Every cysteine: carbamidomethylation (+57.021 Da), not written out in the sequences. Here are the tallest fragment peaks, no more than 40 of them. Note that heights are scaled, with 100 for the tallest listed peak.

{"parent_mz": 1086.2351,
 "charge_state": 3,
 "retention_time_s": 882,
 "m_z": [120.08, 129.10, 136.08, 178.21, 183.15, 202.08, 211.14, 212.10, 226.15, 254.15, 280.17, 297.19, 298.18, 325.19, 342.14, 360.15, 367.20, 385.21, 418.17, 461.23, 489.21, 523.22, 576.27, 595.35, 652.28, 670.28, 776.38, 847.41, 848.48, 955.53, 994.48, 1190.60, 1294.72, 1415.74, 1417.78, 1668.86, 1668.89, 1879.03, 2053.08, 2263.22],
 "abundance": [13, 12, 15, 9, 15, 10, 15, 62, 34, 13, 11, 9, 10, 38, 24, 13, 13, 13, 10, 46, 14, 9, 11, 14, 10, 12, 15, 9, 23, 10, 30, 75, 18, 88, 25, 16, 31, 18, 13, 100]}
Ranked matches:
1. FSSGGAYPNIPLSSPLPGVPKPVFATVDGQEK | probable, 90%
Formula: C150H230N36O45
Theoretical neutral mass: 3255.6816 Da
Precursor error: +0.6 ppm
Matched intensity: 83%
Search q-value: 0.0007
Measured neutral mass: 3255.683 Da
Order not fixed by the main ion series: F1-Y7, P8-I10, P11-L12, P15-L16, P17-V19, P20-K21, P22-V23, T26-V27, G29-K32
Fragment ions: 120.08 immonium F | 129.10 y1-H2O | 136.08 immonium Y | 183.15 internal IP-CO | 202.08 internal SGG | 211.14 internal IP | 212.10 internal PN | 226.15 internal PK | 254.15 internal PGV | 280.17 internal PLS-H2O | 298.18 internal PLS | 325.19 internal PNI | 385.21 internal PLSS | 418.17 b5-H2O | 461.23 y4 | 489.21 b6-H2O | 576.27 y5 | 595.35 internal PLSSPL | 652.28 b7-H2O | 670.28 b7 | 776.38 y7 | 847.41 y8 | 994.48 b10 | 1190.60 y11 | 1415.74 y13 | 1668.86 b17-NH3 | 1668.89 y16 | 1879.03 y18 | 2053.08 y20 | 2263.22 b23

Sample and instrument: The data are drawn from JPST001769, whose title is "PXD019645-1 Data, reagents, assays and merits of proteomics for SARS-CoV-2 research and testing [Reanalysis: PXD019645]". Enzymatic digestion was performed using trypsin. The mass spectrometer used for acquisition was Orbitrap Fusion Lumos.